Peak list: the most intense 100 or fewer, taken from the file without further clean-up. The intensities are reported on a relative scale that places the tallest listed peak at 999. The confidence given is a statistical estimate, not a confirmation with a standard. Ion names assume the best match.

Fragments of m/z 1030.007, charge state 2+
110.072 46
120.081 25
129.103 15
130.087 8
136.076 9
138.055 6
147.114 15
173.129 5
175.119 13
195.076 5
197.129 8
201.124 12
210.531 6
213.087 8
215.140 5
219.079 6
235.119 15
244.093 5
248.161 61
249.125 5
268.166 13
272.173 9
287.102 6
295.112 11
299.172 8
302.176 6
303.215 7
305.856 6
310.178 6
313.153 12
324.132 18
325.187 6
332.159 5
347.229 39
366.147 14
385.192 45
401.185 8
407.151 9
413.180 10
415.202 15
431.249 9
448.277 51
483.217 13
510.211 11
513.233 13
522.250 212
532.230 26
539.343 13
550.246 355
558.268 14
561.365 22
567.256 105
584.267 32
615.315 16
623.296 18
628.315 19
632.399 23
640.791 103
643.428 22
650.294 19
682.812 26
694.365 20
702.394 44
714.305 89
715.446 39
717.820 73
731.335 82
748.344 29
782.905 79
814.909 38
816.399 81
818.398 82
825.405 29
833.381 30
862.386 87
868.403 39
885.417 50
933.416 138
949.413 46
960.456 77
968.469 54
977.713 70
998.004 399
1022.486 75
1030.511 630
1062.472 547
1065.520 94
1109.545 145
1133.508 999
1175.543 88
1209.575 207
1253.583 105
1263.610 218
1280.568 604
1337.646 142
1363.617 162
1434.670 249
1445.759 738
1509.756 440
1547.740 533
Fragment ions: 1133.508: b11 | 1445.759: y14-CH4SO | 1280.568: b12 | 1062.472: b10 | 1547.740: b15-CH4SO | 1509.756: y14 | 998.004: precursor-CH4SO^2 | 550.246: b5 | 522.250: a5 | 1363.617: b13-CH4SO | 1109.545: y10-NH3 | 933.416: b9 | 567.256: b11^2 | 640.791: b12^2 | 714.305: b13^2 | 862.386: b8 | 248.161: y2 | 448.277: y4 | 110.072: immonium H | 385.192: a4 | 347.229: y3 | 814.909: y15-H2O^2 | 584.267: int PTNAEA | 748.344: b7 | 532.230: b5-H2O | 120.081: immonium F | 632.399: y6 | 561.365: y5 | 235.119: int HP | 129.103: y1-H2O | 147.114: y1 | 366.147: int AFM(ox) | 513.233: int PTNAE | 313.153: int PTN | 201.124: int TV | 295.112: int FM(ox) | 413.180: b4 | 431.249: y4-NH3 | 197.129: int LT-H2O | 130.087: y1-NH3 | 219.079: int M(ox)A | 173.129: int TV-CO | 215.140: int LT
Proposed peptides:
1) C(pyrocam)VGIHPTNAEAFM(ox)ALTVTK, 0.70
Precursor neutral mass: 2057.999 Da

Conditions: The study covers Homo sapiens and Toxoplasma gondii RH. The sample: strain: RH AP2XII-1 mAID / AP2XI-2 mAID; material: infected human foreskin fibroblast cells; genotype: AP2XII-1 and AP2XI-2 conditional double knockdown (auxin-inducible degron); treatment: indole-3-acetic acid (AP2 depletion); time: 48 h; medium: DMEM with 10% fetal bovine serum. Digestion of the proteins employed trypsin. The mass spectrometer used for acquisition was Q Exactive HF.